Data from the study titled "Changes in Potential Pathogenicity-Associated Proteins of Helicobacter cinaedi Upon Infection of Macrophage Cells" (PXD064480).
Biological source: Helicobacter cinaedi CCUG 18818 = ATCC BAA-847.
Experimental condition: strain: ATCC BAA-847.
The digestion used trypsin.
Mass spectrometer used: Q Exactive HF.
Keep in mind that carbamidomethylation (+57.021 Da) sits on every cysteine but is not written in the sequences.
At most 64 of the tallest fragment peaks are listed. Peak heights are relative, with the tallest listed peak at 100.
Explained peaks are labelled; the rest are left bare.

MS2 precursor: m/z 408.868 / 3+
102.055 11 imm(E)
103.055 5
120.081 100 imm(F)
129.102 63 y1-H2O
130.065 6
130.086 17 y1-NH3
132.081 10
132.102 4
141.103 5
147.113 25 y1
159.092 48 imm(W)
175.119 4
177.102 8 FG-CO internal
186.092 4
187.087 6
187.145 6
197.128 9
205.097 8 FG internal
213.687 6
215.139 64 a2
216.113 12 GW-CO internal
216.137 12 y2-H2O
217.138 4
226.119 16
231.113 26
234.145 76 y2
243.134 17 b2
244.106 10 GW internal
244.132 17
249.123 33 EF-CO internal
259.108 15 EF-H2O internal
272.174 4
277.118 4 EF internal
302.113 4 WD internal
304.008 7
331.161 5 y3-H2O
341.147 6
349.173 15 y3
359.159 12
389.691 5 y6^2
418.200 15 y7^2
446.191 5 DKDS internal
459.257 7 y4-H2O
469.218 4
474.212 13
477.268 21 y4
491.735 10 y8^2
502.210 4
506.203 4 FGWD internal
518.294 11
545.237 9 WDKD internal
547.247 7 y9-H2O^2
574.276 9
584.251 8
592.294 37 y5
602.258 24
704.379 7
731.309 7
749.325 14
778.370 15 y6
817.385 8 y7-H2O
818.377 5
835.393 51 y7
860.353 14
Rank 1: LEFGWDKDSK, probability 99%
Mods: none | Elemental formula: C56H81N13O18 | Intensity explained: 73% | From protein: Phosphoribosylaminoimidazole-succinocarboxamide synthase (purC, A0ABN0BBS4) | Residues: 179-188 | Organism: Helicobacter cinaedi | Precursor neutral mass: 1223.582 Da